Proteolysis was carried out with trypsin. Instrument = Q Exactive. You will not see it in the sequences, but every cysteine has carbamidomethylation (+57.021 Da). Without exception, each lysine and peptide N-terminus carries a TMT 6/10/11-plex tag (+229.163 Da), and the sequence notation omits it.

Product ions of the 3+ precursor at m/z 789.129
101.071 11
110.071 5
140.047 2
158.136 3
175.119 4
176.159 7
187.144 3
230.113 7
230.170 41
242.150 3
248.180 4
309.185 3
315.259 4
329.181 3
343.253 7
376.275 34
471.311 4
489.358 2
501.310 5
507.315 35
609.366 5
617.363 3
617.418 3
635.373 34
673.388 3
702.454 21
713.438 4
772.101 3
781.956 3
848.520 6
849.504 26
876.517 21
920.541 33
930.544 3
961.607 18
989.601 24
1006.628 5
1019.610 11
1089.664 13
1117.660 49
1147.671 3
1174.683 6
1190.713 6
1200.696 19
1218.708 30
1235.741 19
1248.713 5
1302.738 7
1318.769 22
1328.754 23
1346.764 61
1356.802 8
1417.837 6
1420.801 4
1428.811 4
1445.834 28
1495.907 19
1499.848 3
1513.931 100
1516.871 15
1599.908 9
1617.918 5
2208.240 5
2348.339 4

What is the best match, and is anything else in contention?
1) KDSSIQTQVATLQMK | 99%

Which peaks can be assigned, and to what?
376.275  y1
507.315  y2
635.373  y3
849.504  y5
920.541  y6
1019.610  y7
1147.671  y8
1248.713  y9
702.454  b2
876.517  b4
989.601  b5
1117.660  b6
1218.708  b7
1346.764  b8
1445.834  b9
1516.871  b10
1617.918  b11
617.363  y3-H2O
1200.696  b7-H2O
1328.754  b8-H2O
1428.811  b9-NH3
1499.848  b10-NH3
1599.908  b11-H2O
848.520  a4
961.607  a5
1089.664  a6
1190.713  a7
1318.769  a8
1417.837  a9
230.113  int(QT)
242.150  int(IQ)
329.181  int(SIQ)
101.071  Imm-Q
230.170  cleaved tag

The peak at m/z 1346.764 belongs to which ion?
The signal at m/z 1346.764 corresponds to b8, namely the first 8 residues (KDSSIQTQ), charge 1+.